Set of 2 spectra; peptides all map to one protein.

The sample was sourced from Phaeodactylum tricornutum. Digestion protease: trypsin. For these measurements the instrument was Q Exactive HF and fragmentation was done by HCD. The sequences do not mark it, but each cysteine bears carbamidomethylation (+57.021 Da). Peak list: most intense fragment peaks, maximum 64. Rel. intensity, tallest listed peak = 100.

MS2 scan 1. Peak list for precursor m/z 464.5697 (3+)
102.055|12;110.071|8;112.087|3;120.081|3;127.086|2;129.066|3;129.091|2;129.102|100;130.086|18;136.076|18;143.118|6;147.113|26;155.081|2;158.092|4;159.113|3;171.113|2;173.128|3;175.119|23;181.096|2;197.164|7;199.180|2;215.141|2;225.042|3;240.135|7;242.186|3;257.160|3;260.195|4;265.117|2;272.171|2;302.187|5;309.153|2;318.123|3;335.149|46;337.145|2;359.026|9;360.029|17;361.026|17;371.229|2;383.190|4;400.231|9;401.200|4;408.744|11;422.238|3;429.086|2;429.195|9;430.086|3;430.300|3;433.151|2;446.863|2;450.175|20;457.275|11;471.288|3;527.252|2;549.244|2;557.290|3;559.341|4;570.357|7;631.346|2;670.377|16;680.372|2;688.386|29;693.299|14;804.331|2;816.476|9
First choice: KQSIIEGSVDCR (prob. 0.99)
What each peak is: y1+ +R = 175.119, y2+ +C = 335.149, y3+ +D = 450.175, y4+ +V = 549.244, y6+ +GS = 693.299, b2+ +KQ = 257.160, b4+ +SI = 457.275, b5+ +I = 570.357, y1-NH3+ = 158.092, y2-NH3+ = 318.123, y3-NH3+ = 433.151, y7-H2O+ = 804.331, b2-NH3+ = 240.135, imm(E) = 102.055, imm(R-NH3) = 112.087

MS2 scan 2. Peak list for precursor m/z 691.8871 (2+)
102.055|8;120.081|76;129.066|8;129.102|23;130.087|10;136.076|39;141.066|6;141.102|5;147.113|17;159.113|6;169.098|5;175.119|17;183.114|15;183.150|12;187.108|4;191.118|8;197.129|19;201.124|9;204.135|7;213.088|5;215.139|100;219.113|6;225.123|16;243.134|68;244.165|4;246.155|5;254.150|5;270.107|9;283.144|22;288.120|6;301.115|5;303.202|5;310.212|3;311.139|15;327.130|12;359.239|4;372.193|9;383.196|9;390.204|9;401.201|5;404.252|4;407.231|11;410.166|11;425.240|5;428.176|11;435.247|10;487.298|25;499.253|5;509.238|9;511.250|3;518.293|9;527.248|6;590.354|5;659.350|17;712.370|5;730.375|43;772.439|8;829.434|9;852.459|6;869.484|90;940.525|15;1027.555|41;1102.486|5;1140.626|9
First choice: ELISAPIGDQIAR (prob. 0.99)
What each peak is: y1+ +R = 175.119, y2+ +A = 246.155, y3+ +I = 359.239, y4+ +Q = 487.298, y6+ +GD = 659.350, y7+ +I = 772.439, y8+ +P = 869.484, y8++ = 435.247, y9+ +A = 940.525, y10+ +S = 1027.555, y11+ +I = 1140.626, b2+ +EL = 243.134, y8-NH3+ = 852.459, b2-H2O+ = 225.123, b4-H2O+ = 425.240, a1+ = 102.055, a2+ = 215.139, internal AP-CO = 141.102, internal AP = 169.098, internal IS-H2O = 183.114, internal IS = 201.124, internal GDQ = 301.115, internal PIGD = 383.196, internal PIGDQ = 511.250

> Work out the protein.
Small ribosomal subunit protein eS1 (PHATRDRAFT_17545, B7FPM3).

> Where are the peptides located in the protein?
KQSIIEGSVDCR (117-128), ELISAPIGDQIAR (187-199).

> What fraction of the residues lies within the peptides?
10%, that is 25 of 261 residues.